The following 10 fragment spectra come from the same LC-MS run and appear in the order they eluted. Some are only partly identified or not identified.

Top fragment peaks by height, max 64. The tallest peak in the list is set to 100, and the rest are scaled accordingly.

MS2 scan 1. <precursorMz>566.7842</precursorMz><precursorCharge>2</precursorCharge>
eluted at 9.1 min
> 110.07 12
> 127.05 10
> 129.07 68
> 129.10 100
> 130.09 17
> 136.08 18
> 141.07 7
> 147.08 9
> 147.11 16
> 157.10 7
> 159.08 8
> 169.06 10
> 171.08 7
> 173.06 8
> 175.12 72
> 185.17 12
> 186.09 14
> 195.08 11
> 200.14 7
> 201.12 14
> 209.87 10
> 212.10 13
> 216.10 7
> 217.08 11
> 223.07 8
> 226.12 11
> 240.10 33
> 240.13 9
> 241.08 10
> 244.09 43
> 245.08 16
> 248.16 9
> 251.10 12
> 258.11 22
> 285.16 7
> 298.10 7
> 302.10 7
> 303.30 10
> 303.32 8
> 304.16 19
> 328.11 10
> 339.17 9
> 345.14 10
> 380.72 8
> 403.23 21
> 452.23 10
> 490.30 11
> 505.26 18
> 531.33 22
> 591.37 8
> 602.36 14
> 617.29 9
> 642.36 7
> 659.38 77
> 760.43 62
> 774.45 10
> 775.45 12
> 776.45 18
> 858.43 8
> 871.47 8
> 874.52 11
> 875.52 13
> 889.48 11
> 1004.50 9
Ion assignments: 175.12 -> y1, 304.16 -> y2, 403.23 -> y3, 531.33 -> y4, 602.36 -> y5, 659.38 -> y6, 760.43 -> y7, 380.72 -> y7²⁺, 889.48 -> y8, 1004.50 -> y9, 129.07 -> b2, 244.09 -> b3, 642.36 -> y6-NH3, 871.47 -> y8-H2O, 216.10 -> a3, 141.07 -> TG-H2O internal, 159.08 -> TG internal, 173.06 -> GD internal, 200.14 -> AK internal, 217.08 -> DE-CO internal, 245.08 -> DE internal, 302.10 -> GDE internal
Best hit: AGDETGAKVER - 99%
Explained intensity: 47%

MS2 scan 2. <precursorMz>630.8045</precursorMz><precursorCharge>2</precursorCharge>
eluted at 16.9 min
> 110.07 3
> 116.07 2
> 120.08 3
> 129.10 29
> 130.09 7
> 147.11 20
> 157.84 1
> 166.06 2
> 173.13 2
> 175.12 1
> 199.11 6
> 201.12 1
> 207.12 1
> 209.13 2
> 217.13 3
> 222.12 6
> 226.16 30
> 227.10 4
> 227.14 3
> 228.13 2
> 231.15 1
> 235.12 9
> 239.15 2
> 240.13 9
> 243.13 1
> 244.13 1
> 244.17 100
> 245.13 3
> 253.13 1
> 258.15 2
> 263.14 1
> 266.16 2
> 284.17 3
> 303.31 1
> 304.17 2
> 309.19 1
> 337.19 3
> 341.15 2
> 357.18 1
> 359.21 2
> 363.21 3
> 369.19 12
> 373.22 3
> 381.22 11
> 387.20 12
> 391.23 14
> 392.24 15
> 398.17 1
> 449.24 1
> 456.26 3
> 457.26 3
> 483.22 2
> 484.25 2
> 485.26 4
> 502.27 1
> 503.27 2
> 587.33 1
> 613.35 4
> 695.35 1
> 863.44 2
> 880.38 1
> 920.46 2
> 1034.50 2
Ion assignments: 147.11 -> y1, 284.17 -> y2, 381.22 -> y3, 695.35 -> y6, 863.44 -> y8, 920.46 -> y9, 1034.50 -> y10, 227.10 -> b2, 341.15 -> b3, 398.17 -> b4, 880.38 -> b9, 129.10 -> y1-H2O, 130.09 -> y1-NH3, 266.16 -> y2-H2O, 363.21 -> y3-H2O, 199.11 -> a2, 110.07 -> imm(H)
Best hit: PENGPAAQDPHK - 99%
Explained intensity: 26%
Taxon: Mus musculus

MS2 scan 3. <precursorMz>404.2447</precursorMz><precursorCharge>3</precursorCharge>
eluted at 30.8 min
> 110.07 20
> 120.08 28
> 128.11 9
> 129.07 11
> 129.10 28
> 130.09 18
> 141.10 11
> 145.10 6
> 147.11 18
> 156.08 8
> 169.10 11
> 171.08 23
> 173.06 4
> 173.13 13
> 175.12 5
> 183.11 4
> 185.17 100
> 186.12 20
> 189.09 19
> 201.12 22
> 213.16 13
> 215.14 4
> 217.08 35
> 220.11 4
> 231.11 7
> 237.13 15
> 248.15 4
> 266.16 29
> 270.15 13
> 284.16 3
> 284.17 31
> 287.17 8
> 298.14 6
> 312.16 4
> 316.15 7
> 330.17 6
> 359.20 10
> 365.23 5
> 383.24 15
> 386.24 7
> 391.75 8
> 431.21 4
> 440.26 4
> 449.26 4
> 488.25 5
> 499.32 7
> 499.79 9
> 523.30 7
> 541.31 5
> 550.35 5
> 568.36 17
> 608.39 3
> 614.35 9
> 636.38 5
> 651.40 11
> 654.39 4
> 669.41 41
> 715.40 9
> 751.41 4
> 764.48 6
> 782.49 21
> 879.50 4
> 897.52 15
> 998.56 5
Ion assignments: 147.11 -> y1, 284.17 -> y2, 383.24 -> y3, 568.36 -> y4, 669.41 -> y5, 782.49 -> y6, 391.75 -> y6²⁺, 897.52 -> y7, 449.26 -> y7²⁺, 998.56 -> y8, 499.79 -> y8²⁺, 213.16 -> b2, 129.10 -> y1-H2O, 130.09 -> y1-NH3, 266.16 -> y2-H2O, 365.23 -> y3-H2O, 550.35 -> y4-H2O, 651.40 -> y5-H2O, 764.48 -> y6-H2O, 879.50 -> y7-H2O, 440.26 -> y7-H2O²⁺, 185.17 -> a2, 173.13 -> VT-CO internal, 183.11 -> VT-H2O internal, 189.09 -> TD-CO internal, 201.12 -> VT internal, 215.14 -> LT internal, 217.08 -> TD internal, 237.13 -> VH internal, 287.17 -> TK(cam) internal, 298.14 -> VTD-H2O internal, 312.16 -> TDL-H2O internal, 316.15 -> VTD internal, 330.17 -> TDL internal, 386.24 -> TK(cam)V internal, 431.21 -> TDLT internal, 499.32 -> LTK(cam)V internal, 523.30 -> TK(cam)VH internal, 110.07 -> imm(H)
Best hit: LVTDLTK(cam)VHK - 75%

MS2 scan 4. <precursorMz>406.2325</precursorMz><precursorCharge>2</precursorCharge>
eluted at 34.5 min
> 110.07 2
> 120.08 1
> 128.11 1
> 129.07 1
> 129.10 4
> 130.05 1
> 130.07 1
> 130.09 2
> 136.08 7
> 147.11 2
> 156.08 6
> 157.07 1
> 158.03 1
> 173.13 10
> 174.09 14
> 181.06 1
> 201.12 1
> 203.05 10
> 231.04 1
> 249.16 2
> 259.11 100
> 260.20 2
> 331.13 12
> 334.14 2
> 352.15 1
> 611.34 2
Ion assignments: 147.11 -> y1, 260.20 -> y2, 611.34 -> y5, 201.12 -> b2, 129.10 -> y1-H2O, 130.09 -> y1-NH3, 173.13 -> a2, 136.08 -> imm(Y)
Best hit: TVTSYLK - 35%

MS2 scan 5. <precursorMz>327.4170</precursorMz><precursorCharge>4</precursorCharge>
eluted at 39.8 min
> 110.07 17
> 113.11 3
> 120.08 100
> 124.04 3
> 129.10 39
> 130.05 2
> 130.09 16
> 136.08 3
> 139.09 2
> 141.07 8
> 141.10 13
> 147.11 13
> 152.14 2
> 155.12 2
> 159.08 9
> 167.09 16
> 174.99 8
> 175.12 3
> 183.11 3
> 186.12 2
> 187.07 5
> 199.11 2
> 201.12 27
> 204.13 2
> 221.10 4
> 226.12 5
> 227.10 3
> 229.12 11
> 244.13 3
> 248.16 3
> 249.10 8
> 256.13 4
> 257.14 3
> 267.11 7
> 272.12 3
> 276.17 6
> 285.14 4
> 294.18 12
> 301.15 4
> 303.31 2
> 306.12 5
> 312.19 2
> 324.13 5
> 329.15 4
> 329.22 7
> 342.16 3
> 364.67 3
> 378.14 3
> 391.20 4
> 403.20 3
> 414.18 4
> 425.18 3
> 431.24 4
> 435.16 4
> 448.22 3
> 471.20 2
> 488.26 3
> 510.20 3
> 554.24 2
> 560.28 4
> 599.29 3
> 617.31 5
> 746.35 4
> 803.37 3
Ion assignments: 147.11 -> y1, 294.18 -> y2, 488.26 -> y3, 617.31 -> y4, 746.35 -> y5, 803.37 -> y6, 276.17 -> b2, 391.20 -> b3, 129.10 -> y1-H2O, 130.09 -> y1-NH3, 599.29 -> y4-H2O, 364.67 -> y5-H2O²⁺, 244.13 -> b4-NH3²⁺, 159.08 -> GE-CO internal, 187.07 -> GE internal, 201.12 -> DL-CO internal, 229.12 -> DL internal, 306.12 -> EH(cam)-H2O internal, 324.13 -> EH(cam) internal, 342.16 -> H(cam)F internal, 471.20 -> EH(cam)F internal, 510.20 -> GEEH(cam) internal, 110.07 -> imm(H), 120.08 -> imm(F)
Best hit: FKDLGEEH(cam)FK - 55%; alternatively FKDLGEE(cam)HFK - 15%

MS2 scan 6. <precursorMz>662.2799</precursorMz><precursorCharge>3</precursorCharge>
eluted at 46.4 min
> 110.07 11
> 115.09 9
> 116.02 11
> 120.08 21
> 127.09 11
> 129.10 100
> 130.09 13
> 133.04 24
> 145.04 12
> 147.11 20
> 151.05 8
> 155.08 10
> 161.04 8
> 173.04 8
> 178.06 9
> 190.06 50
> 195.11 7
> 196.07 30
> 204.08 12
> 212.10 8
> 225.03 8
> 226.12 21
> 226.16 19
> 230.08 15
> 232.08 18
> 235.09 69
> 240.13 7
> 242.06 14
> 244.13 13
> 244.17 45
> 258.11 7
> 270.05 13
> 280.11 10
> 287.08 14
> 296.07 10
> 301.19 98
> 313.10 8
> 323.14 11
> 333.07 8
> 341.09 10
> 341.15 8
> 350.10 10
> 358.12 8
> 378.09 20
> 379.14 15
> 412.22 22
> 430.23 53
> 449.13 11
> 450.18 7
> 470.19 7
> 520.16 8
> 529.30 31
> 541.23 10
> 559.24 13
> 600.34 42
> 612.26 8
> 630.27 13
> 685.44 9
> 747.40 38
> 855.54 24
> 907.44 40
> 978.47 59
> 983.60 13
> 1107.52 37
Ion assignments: 147.11 -> y1, 244.17 -> y2, 301.19 -> y3, 430.23 -> y4, 529.30 -> y5, 600.34 -> y6, 747.40 -> y7, 907.44 -> y8, 978.47 -> y9, 1107.52 -> y10, 378.09 -> b2, 449.13 -> b3, 520.16 -> b4, 129.10 -> y1-H2O, 130.09 -> y1-NH3, 226.16 -> y2-H2O, 412.22 -> y4-H2O, 190.06 -> a1, 350.10 -> a2, 127.09 -> GP-CO internal, 155.08 -> GP internal, 204.08 -> C(cam)A-CO internal, 232.08 -> C(cam)A internal, 244.13 -> DK internal, 258.11 -> AAD internal, 379.14 -> AC(cam)F internal, 450.18 -> AC(cam)FA internal, 120.08 -> imm(F), 133.04 -> imm(C(cam))
Best hit: (cam)-C(cam)C(cam)AADDKEAC(cam)FAVEGPK - 75%

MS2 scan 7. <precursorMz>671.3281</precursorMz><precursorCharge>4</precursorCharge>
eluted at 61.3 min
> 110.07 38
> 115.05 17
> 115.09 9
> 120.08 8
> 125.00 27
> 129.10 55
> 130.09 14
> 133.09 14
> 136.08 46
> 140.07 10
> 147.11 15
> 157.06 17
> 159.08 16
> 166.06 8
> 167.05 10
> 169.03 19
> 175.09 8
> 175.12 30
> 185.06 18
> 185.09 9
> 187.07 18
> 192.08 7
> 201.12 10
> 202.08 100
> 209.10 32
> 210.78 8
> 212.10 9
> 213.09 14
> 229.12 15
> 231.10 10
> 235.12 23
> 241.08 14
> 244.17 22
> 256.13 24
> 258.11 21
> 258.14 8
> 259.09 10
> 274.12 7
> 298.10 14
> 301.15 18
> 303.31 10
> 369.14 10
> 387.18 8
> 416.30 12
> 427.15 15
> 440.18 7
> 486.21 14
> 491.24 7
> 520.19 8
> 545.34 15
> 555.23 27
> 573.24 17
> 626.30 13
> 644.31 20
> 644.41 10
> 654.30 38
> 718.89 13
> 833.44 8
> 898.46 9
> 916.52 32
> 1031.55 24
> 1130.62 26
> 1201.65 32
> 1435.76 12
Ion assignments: 175.12 -> y1, 416.30 -> y3, 545.34 -> y4, 644.41 -> y5, 916.52 -> y8, 1031.55 -> y9, 1130.62 -> y10, 1201.65 -> y11, 1435.76 -> y13, 898.46 -> y17²⁺, 202.08 -> b2, 301.15 -> b3, 185.06 -> b2-NH3, 256.13 -> ASP internal, 258.11 -> ADA internal, 274.12 -> AAM internal, 110.07 -> imm(H)
Best hit: SNVEEADAAMAASPHAVDGNTVELKR - 90%
Explained intensity: 37%
Taxon: Mus musculus

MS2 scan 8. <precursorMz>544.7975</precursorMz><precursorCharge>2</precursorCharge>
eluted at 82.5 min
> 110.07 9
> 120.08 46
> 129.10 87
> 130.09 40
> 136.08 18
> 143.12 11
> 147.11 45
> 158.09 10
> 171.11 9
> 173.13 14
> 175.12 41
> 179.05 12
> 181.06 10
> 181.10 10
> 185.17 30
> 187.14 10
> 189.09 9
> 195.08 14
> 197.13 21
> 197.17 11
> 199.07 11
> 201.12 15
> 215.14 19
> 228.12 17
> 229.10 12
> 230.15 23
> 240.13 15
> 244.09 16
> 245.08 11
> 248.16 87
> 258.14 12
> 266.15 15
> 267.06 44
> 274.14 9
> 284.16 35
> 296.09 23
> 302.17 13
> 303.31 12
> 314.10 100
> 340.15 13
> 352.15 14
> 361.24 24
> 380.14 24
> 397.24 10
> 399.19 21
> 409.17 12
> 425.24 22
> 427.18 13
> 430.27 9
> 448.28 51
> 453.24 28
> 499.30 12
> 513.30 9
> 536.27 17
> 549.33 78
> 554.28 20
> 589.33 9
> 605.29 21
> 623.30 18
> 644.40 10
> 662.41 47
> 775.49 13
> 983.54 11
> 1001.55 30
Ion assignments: 147.11 -> y1, 248.16 -> y2, 361.24 -> y3, 448.28 -> y4, 549.33 -> y5, 662.41 -> y6, 775.49 -> y7, 1001.55 -> y9, 199.07 -> b2, 314.10 -> b3, 427.18 -> b4, 129.10 -> y1-H2O, 130.09 -> y1-NH3, 230.15 -> y2-H2O, 430.27 -> y4-H2O, 644.40 -> y6-H2O, 983.54 -> y9-H2O, 181.06 -> b2-H2O, 296.09 -> b3-H2O, 409.17 -> b4-H2O, 623.30 -> b6-H2O, 399.19 -> a4, 173.13 -> SL-CO internal, 187.14 -> LT-CO internal, 189.09 -> TS internal, 197.13 -> LT-H2O internal, 201.12 -> SL internal, 215.14 -> LT internal, 284.16 -> LTS-H2O internal, 302.17 -> LTS internal, 340.15 -> Q(-nh3)DL internal, 453.24 -> Q(-nh3)DLL internal
Best hit: SQ(-nh3)DLLTSLTK - 75%

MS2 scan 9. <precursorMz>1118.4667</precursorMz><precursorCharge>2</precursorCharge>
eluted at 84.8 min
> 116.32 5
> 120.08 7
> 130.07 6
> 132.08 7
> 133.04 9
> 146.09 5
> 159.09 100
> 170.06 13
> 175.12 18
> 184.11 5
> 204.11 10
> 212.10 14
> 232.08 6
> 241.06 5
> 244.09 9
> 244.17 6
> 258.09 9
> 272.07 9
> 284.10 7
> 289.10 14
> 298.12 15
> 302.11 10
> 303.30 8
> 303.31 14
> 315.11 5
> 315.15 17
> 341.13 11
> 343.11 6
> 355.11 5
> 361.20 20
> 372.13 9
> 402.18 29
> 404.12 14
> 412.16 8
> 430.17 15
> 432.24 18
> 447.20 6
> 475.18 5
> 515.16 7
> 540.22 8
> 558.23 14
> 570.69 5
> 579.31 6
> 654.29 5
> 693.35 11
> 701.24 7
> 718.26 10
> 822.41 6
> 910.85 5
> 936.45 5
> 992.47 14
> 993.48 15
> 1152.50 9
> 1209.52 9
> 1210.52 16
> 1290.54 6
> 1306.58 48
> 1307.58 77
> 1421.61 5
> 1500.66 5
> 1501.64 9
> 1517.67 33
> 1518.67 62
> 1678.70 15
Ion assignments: 175.12 -> y1, 361.20 -> y2, 432.24 -> y3, 579.31 -> y4, 693.35 -> y5, 992.47 -> y8, 1152.50 -> y9, 1209.52 -> y10, 1306.58 -> y11, 1421.61 -> y12, 1678.70 -> y14, 244.09 -> b3, 430.17 -> b4, 558.23 -> b5, 718.26 -> b6, 1501.64 -> y13-NH3, 412.16 -> b4-H2O, 540.22 -> b5-H2O, 701.24 -> b6-NH3, 402.18 -> a4, 258.09 -> C(cam)P internal, 289.10 -> QC(cam) internal, 302.11 -> DW internal, 315.11 -> PGC(cam) internal, 315.15 -> WQ internal, 372.13 -> PGC(cam)G internal, 475.18 -> WQC(cam) internal, 120.08 -> imm(F), 133.04 -> imm(C(cam)), 159.09 -> imm(W), 993.48 -> y8 iso1, 1307.58 -> y11 iso1
Best hit: AGDWQC(cam)PN(deam)PGC(cam)GNQNFAWR - 90%
Explained intensity: 63%
Taxon: Mus musculus

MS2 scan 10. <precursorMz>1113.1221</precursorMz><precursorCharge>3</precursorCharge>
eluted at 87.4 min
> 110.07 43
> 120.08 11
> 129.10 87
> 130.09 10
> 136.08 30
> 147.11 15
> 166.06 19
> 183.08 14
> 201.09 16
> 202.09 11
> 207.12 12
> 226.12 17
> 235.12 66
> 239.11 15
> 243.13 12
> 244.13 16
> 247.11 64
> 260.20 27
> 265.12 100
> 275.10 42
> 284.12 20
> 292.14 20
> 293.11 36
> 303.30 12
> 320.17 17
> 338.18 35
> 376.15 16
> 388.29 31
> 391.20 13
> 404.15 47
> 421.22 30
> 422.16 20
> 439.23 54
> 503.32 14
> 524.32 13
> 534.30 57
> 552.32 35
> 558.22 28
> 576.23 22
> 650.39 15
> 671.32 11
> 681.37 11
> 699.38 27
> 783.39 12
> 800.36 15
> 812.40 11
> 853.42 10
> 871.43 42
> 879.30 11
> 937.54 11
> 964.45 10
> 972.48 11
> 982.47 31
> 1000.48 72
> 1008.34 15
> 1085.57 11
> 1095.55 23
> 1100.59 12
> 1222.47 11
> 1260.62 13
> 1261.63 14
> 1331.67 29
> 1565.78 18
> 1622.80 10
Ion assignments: 239.11 -> y5²⁺, 671.32 -> y7, 800.36 -> y8, 110.07 -> imm(H)
Best hit: SLAAAAPN(deam)GNSGSNSWEEGSSGSSSDEEHGGGGMR - 40%; alternatively SLAAAAPNGN(deam)SGSNSWEEGSSGSSSDEEHGGGGMR - 10%; alternatively SLAAAAPNGNSGSN(deam)SWEEGSSGSSSDEEHGGGGMR - 5%

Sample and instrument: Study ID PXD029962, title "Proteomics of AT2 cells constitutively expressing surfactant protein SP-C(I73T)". Source organism: Mus musculus. Sample details: strain: C57BL/6J; material: isolated lung alveolar type 2 cells; genotype: Sftpc I73T knock-in with Emc3 deletion in AT2 cells (I73T/CreERT;Emc3 flox/flox). Digestion of the proteins employed trypsin. Mass spectrometer Q Exactive HF, fragmentation HCD.